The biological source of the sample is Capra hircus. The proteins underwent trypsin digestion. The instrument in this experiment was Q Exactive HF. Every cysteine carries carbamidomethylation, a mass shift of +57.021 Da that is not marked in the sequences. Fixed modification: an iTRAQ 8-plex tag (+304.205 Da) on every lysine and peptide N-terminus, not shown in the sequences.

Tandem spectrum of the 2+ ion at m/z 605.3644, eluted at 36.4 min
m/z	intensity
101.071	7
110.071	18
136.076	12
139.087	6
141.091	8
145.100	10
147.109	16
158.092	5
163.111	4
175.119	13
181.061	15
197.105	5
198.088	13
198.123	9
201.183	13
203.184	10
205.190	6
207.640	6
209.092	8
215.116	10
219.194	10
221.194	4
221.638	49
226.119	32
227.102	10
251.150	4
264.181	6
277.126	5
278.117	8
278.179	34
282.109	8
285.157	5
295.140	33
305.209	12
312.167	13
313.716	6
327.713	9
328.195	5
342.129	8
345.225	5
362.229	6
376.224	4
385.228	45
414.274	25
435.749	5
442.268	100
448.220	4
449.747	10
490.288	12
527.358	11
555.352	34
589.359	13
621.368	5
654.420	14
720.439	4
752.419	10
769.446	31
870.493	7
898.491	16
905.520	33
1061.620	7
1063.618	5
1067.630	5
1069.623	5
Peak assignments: {"101.071": "imm. Q", "136.076": "imm. Y", "158.092": "y1-NH3", "175.119": "y1", "215.116": "y2-NH3", "305.209": "tag ion", "328.195": "y3-NH3", "345.225": "y3", "362.229": "b1", "490.288": "b2", "589.359": "b3", "621.368": "y5", "720.439": "y6", "752.419": "b4"}
Peptide call: GQVYILGR - strong
Elemental formula: C48[13C]7H92N15[15N]O14; Calculated monoisotopic mass: 1208.7184 Da; Share of listed intensity explained: 14%; Bond coverage: 6 of 7; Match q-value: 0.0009; Residues whose order the peaks leave open: L6-G7